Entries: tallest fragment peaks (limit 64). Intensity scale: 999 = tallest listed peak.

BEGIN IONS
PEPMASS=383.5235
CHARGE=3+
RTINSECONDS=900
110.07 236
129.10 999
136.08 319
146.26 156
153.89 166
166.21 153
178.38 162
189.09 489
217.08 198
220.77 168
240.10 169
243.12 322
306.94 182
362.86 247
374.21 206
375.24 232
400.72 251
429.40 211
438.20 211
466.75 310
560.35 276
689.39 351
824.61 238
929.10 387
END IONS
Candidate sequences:
#1 SENEEGKRSI [90%]
Modified residues: none
Molecular formula: C45H77N15O20
Calculated monoisotopic mass: 1147.5469 Da
Error: +1.5 ppm
Backbone bonds with an ion: 4 of 9
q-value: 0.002
Protein: SRR1-like protein (SRRD, Q9UH36)
Organism: Homo sapiens
Ions assigned: {"a2+": 189.09, "y6+": 689.39, "y8++": 466.75, "y5+": 560.35, "y7-H2O++": 400.72, "y3+": 375.24, "b2+": 217.08}

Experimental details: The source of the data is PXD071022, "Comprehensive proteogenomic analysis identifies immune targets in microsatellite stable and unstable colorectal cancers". This one is from Homo sapiens. The sample: material: primary tumor tissue (sigmoid colon); clinical group: colon adenocarcinoma; extract: HLA class I peptides (W6/32 immunoprecipitation). These are peptides measured without any protease digest. The mass spectrometer used for acquisition was Orbitrap Ascend.